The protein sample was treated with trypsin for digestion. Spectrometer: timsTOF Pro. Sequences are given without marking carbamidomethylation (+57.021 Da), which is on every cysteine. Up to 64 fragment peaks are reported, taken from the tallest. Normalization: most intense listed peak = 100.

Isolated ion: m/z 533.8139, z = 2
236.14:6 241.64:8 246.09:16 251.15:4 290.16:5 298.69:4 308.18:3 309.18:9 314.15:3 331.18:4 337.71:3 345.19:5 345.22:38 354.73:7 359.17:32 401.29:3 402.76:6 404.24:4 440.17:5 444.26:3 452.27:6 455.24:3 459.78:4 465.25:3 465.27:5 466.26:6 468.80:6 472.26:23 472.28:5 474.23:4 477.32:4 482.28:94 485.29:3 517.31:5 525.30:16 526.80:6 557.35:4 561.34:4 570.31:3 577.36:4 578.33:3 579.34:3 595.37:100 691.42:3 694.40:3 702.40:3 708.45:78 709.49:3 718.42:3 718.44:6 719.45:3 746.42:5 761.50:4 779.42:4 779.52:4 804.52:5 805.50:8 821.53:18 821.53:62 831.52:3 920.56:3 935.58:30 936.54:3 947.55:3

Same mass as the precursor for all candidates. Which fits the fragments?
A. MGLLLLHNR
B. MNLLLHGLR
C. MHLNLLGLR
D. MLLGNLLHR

Choice B (MNLLLHGLR). Totals of matched b and y ions: 1 for A, 12 for B, 3 for C and 1 for D.

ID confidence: 99%
Interpreted peaks:
ion	m/z
y4++	241.64
b2	246.09
a3	331.18
y3	345.22
y6++	354.73
b3	359.17
y7-NH3++	402.76
a4	444.26
b4-NH3	455.24
y8-NH3++	459.78
y4-NH3	465.25
b4	472.26
LLLH internal	477.32
y4	482.28
p-NH3++	525.30
y5-NH3	578.33
y5	595.37
y6-NH3	691.42
y6	708.45
b7	779.42
y7-NH3	804.52
y7	821.53
y8	935.58